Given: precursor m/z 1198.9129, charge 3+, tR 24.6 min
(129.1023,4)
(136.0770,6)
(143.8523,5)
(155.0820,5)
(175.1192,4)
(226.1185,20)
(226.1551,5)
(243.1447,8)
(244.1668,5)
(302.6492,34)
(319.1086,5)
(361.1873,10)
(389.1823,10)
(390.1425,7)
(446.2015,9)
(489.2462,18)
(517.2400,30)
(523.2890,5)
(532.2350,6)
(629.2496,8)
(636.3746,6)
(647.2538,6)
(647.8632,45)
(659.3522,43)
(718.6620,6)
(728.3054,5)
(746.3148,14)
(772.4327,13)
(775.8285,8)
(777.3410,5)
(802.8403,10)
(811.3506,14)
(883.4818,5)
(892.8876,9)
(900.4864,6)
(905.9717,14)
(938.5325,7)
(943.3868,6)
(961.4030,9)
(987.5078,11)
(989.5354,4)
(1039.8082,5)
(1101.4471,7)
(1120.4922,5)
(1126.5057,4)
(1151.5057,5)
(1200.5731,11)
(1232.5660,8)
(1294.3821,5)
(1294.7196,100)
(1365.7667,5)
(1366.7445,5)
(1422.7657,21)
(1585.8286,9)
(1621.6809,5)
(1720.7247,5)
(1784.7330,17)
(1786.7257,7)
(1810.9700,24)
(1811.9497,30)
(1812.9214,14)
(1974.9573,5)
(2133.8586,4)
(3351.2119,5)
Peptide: EQHHDVSQGTLGM[Oxidation]NAYPGAYGAPPLSQLPFGGGPK
Reliability: 0.99
Molecular formula: C159H236N44O50S
Mass error: +4.8 ppm
Share of listed intensity explained: 70%
From protein: RRM domain-containing protein (LOC100841222, I1HLM8)
Position in protein: 132-166
Order taken from the database: E1-H4, S7-Q8, G9-L11, G12-N14, P17-A19, P23-L25, P29-G33, P34-K35
Identified fragments: 129.1023 [y1-H2O] | 136.0770 [imm Y] | 155.0820 [internal-PG] | 226.1185 [internal-PGA] | 226.1551 [y2-H2O] | 244.1668 [y2] | 319.1086 [internal-GM[Oxidation]N] | 389.1823 [internal-AYPG] | 390.1425 [internal-GM[Oxidation]NA] | 446.2015 [internal-NAYP] | 517.2400 [internal-PGAYGA] | 523.2890 [internal-PPLSQ] | 532.2350 [b4] | 629.2496 [b5-H2O] | 647.2538 [b5] | 647.8632 [y13(2+)] | 659.3522 [y7] | 728.3054 [b6-H2O] | 746.3148 [b6] | 772.4327 [y8] | 775.8285 [b14(2+)] | 802.8403 [b15-NH3(2+)] | 811.3506 [b15(2+)] | 883.4818 [y9-NH3] | 892.8876 [b16(2+)] | 900.4864 [y9] | 905.9717 [y19(2+)] | 943.3868 [b8-H2O] | 961.4030 [b8] | 987.5078 [y10] | 1232.5660 [b11] | 1294.7196 [y13] | 1365.7667 [y14] | 1422.7657 [y15] | 1585.8286 [y16] | 1621.6809 [b15] | 1784.7330 [b16] | 1810.9700 [y19]

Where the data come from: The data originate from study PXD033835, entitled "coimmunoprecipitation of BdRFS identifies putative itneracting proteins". Organism: Brachypodium distachyon. Sample conditions: material: leaf; health: healthy; extract: co-immunoprecipitation eluate, in-gel trypsin digest. The protease here was trypsin. Which instrument and fragmentation? Q Exactive HF and HCD.